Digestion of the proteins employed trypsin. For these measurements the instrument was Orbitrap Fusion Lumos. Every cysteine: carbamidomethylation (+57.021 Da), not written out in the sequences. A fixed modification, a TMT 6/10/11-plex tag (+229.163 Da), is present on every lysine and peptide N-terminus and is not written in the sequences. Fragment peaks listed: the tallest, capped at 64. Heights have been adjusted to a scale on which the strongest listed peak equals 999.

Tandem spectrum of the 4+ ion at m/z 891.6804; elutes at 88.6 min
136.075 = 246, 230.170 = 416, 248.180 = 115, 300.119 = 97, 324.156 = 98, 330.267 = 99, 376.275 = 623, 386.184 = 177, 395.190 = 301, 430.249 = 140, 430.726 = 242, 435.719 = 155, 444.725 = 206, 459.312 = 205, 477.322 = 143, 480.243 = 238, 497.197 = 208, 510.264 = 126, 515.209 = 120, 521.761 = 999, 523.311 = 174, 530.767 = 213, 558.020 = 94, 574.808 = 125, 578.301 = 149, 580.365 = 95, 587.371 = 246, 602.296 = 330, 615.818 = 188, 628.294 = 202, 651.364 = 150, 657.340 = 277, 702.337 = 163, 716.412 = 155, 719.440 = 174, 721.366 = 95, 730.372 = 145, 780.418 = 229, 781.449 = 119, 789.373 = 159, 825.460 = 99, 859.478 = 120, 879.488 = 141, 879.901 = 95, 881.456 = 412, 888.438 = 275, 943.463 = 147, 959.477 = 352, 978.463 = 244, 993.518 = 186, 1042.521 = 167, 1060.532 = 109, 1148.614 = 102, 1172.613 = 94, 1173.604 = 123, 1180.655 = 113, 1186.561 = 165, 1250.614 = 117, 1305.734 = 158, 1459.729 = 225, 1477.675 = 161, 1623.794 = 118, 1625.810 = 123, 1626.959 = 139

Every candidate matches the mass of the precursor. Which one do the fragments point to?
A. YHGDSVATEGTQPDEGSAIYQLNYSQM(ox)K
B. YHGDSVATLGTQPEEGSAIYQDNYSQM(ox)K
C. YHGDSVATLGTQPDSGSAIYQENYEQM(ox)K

Best fit: C
The number of matched b and y ions is 12 for A, 16 for B and 20 for C.

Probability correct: 0.99
Identified fragments: 376.28 [y1] | 523.31 [y2] | 651.36 [y3] | 780.42 [y4] | 943.46 [y5] | 1186.56 [y7] | 1477.68 [y9] | 702.34 [b4] | 789.37 [b5] | 395.19 [b5++] | 888.44 [b6] | 444.73 [b6++] | 959.48 [b7] | 480.24 [b7++] | 1060.53 [b8] | 530.77 [b8++] | 1173.60 [b9] | 615.82 [b10++] | 1459.73 [b12] | 730.37 [b12++] | 459.31 [y2-CH4SO] | 587.37 [y3-CH4SO] | 716.41 [y4-CH4SO] | 993.52 [y6-CH4SO] | 1250.61 [y8-CH4SO] | 386.18 [b5-H2O++] | 435.72 [b6-H2O++] | 1042.52 [b8-H2O] | 521.76 [b8-H2O++] | 578.30 [b9-H2O++] | 657.34 [b11-H2O++] | 721.37 [b12-H2O++] | 978.46 [b18-H2O++] | 300.12 [int PDS] | 515.21 [int PDSGSA] | 136.08 [imm Y] | 230.17 [whole tag]